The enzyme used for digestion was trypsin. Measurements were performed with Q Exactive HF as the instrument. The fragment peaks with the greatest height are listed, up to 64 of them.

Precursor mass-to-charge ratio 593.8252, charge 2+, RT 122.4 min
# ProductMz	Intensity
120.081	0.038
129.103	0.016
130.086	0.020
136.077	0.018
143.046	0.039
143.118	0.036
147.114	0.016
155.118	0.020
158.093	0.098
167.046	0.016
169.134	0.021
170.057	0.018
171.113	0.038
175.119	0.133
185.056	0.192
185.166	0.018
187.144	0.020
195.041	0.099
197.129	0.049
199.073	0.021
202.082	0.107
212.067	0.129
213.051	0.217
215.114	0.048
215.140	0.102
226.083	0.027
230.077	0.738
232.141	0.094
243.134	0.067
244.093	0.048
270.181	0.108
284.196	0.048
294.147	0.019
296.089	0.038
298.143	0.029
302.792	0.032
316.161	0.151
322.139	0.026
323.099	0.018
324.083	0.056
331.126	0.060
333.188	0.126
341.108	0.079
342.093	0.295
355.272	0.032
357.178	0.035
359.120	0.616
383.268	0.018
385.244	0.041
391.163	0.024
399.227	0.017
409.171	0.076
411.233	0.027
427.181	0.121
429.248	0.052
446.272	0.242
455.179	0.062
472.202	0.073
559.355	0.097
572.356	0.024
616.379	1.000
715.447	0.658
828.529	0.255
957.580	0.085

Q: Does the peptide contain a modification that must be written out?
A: No modification to report.

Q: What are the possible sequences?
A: DNELVGIITGR
Est. probability: 0.99

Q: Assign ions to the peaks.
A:
int(GI-CO)	143.118
y(1)-NH3	158.093
int(GI)	171.113
y(1)	175.119
int(IT-CO)	187.144
int(IT-H2O)	197.129
a(2)	202.082
b(2)-H2O	212.067
b(2)-NH3	213.051
y(2)-NH3	215.114
int(IT)	215.140
int(NE-H2O)	226.083
b(2)	230.077
y(2)	232.141
int(EL)	243.134
int(NE)	244.093
int(LVG)	270.181
int(GII)	284.196
y(3)-NH3	316.161
a(3)	331.126
y(3)	333.188
b(3)-H2O	341.108
b(3)-NH3	342.093
int(NEL)	357.178
b(3)	359.120
int(LVGI)	383.268
int(GIIT)	385.244
int(ELVG)	399.227
y(4)-NH3	429.248
y(4)	446.272
b(4)-NH3	455.179
b(4)	472.202
y(5)	559.355
y(6)	616.379
y(7)	715.447
y(8)	828.529
y(9)	957.580